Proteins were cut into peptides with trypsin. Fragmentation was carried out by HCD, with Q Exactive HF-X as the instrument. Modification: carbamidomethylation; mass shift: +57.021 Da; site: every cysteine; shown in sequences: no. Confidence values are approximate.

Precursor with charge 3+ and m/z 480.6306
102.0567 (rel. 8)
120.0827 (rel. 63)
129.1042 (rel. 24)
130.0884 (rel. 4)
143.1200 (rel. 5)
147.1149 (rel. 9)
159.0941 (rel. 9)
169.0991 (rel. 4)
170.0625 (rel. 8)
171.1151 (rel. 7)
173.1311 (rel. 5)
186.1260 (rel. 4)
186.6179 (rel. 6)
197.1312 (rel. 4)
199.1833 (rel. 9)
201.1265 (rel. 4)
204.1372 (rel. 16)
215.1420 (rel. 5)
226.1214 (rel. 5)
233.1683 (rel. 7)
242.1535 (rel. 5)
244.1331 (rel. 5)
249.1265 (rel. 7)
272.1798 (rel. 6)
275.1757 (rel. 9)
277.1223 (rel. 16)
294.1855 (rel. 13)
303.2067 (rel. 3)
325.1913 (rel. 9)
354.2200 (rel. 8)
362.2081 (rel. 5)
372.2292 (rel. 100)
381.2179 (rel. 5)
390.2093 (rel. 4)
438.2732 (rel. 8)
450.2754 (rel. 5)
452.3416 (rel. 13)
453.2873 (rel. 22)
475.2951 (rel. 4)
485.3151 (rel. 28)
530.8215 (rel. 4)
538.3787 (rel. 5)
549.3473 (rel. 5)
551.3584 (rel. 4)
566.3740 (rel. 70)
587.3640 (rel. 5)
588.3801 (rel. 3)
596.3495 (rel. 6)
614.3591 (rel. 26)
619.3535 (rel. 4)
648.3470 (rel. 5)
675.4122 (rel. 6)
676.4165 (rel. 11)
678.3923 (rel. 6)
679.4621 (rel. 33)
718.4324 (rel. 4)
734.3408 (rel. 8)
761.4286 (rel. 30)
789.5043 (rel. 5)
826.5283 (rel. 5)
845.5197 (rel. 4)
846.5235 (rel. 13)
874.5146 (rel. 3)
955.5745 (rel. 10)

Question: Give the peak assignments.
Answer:
y1 +K 147.1149
y2 +G 204.1372
y3 +A 275.1757
y4 +P 372.2292
y4^2 186.6179
y5 +I 485.3151
y6 +E 614.3591
y7 +F 761.4286
y7^2 381.2179
y8 +L 874.5146
b5 453.2873
b6 +I 566.3740
b7 +L 679.4621
b8 +F 826.5283
b9 +E 955.5745
y1-H2O 129.1042
y1-NH3 130.0884
y2-H2O 186.1260
y4-H2O 354.2200
y6-H2O 596.3495
b6-NH3 549.3473
a6 538.3787
PA internal 169.0991
PV internal 197.1312
PAG internal 226.1214
GAI internal 242.1535
FE-CO internal 249.1265
FE internal 277.1223
PVGA internal 325.1913
LFE internal 390.2093
PVGAIL internal 551.3584
imm. E 102.0567
imm. F 120.0827

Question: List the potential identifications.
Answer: KPVGAILFEIPAGK
Assignment confidence: 99%
Lower-ranked matches: none close
Probably mixed in: LGISLLGTGK, 2+, precursor 479.81. Ions: b2 171.1151, y4 362.2081, y5 475.2951, y6 588.3801, y7 675.4122, y9 845.5197